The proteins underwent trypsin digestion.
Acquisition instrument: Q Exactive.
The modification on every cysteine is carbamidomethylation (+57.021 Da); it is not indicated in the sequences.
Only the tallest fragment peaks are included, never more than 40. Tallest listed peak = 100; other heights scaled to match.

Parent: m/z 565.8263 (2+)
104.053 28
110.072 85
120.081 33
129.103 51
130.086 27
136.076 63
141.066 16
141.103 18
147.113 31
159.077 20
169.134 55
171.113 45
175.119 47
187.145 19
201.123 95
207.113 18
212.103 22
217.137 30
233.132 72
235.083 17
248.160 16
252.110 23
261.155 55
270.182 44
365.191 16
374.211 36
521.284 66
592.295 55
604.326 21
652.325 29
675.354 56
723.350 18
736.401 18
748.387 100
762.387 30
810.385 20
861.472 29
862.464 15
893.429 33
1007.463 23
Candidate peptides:
* LGVIGVTGTEGK (90%)
Error: +3.3 ppm | Protein match: UDP-N-acetylmuramyl-tripeptide synthetase (murE, S5ZTB0) | Position in protein: 119-130 | Neutral mass: 1129.638 Da | Residues the ladder does not order: L1-G2, G5-V6, T7-G11
Peak identities: y1-H2O (129.10); y1-NH3 (130.09); y1 (147.11); b2 (171.11); b3 (270.18); y6 (592.30); y8 (748.39); y9 (861.47)